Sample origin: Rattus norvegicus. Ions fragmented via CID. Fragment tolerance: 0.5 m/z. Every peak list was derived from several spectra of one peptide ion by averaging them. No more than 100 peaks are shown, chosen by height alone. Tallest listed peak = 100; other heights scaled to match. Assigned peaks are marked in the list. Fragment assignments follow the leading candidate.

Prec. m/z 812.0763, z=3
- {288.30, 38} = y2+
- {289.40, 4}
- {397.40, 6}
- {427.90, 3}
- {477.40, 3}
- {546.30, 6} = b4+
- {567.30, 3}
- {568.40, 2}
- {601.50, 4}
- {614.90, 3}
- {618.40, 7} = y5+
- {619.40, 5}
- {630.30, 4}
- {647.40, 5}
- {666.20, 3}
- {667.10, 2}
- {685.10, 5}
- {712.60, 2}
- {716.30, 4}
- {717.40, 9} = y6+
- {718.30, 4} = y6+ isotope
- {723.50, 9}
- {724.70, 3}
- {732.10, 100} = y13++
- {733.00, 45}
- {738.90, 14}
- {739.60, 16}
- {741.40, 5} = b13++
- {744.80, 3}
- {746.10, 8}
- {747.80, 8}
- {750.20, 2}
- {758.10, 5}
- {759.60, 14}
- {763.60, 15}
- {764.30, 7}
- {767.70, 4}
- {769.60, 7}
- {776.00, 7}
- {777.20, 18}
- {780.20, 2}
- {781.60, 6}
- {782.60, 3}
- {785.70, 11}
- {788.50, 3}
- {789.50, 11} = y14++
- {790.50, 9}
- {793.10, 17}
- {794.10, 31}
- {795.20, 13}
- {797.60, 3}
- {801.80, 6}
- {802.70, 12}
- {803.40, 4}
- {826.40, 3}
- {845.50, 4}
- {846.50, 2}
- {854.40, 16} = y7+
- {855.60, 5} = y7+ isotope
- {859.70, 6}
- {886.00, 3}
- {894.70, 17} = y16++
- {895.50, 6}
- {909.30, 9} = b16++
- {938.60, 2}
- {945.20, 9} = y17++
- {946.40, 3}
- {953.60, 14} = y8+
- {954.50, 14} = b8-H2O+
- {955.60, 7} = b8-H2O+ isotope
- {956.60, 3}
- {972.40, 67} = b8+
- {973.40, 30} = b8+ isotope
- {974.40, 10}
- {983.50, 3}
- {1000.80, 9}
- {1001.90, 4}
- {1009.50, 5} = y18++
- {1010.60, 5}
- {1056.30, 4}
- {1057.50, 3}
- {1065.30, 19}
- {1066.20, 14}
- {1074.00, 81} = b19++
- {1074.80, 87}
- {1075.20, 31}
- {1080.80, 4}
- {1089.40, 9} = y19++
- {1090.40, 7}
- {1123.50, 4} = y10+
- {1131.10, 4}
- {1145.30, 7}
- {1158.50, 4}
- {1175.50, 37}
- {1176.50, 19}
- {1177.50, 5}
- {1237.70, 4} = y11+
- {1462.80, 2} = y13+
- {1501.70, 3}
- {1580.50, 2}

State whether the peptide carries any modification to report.
Yes, the peptide carries carbamidomethylation on C3.

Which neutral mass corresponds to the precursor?
2433.207 Da, the result of (m/z minus 1.00728) times 3.

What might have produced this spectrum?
{"KQC[Carbamidomethyl]ETPLDPQNGIVHVNTDIR": "very high, 99%"}

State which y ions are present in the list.
y2, y5, y6, y7, y8, y10, y11, y13, y14, y16, y17, y18 and y19.

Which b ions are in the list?
b4, b8, b13, b16 and b19.